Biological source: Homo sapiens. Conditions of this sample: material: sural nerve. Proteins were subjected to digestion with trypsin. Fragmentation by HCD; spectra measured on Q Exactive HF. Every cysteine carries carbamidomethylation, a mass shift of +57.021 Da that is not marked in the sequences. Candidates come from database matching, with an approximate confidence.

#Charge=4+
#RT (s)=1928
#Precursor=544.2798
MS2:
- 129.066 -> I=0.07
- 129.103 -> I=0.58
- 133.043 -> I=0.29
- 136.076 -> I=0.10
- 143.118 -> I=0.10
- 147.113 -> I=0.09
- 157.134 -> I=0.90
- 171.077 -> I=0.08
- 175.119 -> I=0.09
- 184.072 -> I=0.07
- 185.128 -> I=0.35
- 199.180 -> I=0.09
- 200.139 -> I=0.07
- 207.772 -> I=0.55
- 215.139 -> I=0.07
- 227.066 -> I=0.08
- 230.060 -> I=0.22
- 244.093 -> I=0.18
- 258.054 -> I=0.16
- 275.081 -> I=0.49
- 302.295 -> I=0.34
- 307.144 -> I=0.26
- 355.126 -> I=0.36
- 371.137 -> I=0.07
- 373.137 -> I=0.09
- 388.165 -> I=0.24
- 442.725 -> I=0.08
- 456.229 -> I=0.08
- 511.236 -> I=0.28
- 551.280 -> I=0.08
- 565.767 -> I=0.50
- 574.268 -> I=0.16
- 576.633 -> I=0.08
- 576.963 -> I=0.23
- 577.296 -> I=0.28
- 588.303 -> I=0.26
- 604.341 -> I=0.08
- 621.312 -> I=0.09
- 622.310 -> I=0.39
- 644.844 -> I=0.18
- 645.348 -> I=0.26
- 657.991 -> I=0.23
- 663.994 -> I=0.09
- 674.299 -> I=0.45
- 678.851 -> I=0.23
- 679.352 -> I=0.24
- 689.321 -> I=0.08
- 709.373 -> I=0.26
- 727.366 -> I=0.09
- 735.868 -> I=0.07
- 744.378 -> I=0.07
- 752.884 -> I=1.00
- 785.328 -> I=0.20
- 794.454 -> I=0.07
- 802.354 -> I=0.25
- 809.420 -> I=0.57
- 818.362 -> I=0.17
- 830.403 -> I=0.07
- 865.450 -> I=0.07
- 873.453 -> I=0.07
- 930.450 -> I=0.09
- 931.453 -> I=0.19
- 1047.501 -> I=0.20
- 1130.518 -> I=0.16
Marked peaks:
* 752.884 = y12 2+
* 157.134 = a2
* 809.420 = y13 2+
* 355.126 = int(EDQ-H2O)
* 185.128 = b2
* 645.348 = y10 2+ 13C
* 588.303 = y9 2+
* 709.373 = y11 2+
* 1047.501 = y8
* 644.844 = y10 2+
* 818.362 = y6
* 373.137 = int(EDQ)
* 663.994 = y16 3+
* 175.119 = y1
* 689.321 = y5
* 873.453 = y14 2+
Best match: ALEDQLSEIKTKEEEQQR (very strong)
PTMs: none
Calculated monoisotopic mass: 2173.0863 Da
Precursor error: +1.8 ppm
Backbone bonds with an ion: 11 of 17
Order taken from the database: A1-L2, E3-D4, T11-K12, E14-Q17
Probable co-eluting peptide: CNLLAEKQYGFCK (3+, m/z 544.26): y1 147.113, b2 275.081, y2 307.144, b3 388.165, y4 511.236, y5 674.299, y6 802.354, y7 930.450